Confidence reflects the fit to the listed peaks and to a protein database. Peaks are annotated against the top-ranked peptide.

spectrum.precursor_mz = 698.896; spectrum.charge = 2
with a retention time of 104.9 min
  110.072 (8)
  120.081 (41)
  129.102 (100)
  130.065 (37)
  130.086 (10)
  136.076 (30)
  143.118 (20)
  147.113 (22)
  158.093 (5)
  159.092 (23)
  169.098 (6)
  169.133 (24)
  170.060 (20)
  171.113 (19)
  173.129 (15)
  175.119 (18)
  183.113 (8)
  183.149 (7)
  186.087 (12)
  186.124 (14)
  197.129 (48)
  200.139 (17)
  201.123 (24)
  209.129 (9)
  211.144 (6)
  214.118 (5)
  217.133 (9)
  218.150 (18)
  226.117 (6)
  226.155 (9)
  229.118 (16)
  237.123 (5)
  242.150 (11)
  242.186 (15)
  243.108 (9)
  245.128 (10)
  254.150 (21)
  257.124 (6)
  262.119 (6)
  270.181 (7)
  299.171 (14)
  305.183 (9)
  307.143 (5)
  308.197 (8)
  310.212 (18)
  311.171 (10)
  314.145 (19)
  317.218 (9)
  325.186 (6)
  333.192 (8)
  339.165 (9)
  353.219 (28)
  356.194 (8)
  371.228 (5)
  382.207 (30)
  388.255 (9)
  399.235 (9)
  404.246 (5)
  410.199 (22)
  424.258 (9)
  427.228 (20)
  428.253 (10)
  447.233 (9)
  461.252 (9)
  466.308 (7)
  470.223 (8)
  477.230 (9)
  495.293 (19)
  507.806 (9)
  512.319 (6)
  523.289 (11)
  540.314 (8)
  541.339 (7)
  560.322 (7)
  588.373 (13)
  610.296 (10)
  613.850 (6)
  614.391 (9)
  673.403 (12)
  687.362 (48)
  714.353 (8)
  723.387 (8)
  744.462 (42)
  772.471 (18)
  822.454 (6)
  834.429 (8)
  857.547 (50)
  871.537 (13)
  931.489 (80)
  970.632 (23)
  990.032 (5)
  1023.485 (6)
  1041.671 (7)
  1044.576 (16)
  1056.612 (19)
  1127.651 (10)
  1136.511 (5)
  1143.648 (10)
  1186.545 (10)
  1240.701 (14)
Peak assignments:
m/z 147.113: y1 +K
m/z 218.150: y2 +A
m/z 477.230: y5 +SGD
m/z 687.362: y7 +PL
m/z 834.429: y8 +F
m/z 931.489: y9 +P
m/z 1044.576: y10 +L
m/z 1143.648: y11 +V
m/z 1240.701: y12 +P
m/z 254.150: b2 +[Carbamidomethyl]-VP
m/z 353.219: b3 +V
m/z 466.308: b4 +L
m/z 130.086: y1-NH3
m/z 200.139: y2-H2O
m/z 201.123: y2-NH3
m/z 129.102: a1
m/z 226.155: a2
m/z 310.212: int(PVL)
m/z 470.223: int(PLSGD)
m/z 120.081: F immonium
Peptide call: [Carbamidomethyl]-VPVLPFPLSGDAK
P(correct): 0.85
Runners-up: n/a
Modified residues: carbamidomethylation on the N-terminus
Calculated monoisotopic mass: 1395.7762 Da
Intensity explained: 33%
Precursor neutral mass: 1395.777 Da
Order not shown by the fragments: P7-L8, S9-D11

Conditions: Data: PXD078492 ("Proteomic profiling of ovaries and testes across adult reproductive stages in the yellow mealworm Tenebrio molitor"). The sample under study is from Tenebrio molitor. The study profiles the proteomes of adult yellow mealworm gonads to follow reproductive ageing. Ovaries and testes were taken from one eclosion cohort at 1, 20 and 50 days after eclosion: newly emerged adults, peak oviposition and post-peak. Sample conditions: material: ovary; time: 1 days post-eclosion. Enzymatic digestion was performed using trypsin. Note that the data were acquired on Q Exactive HF with HCD fragmentation.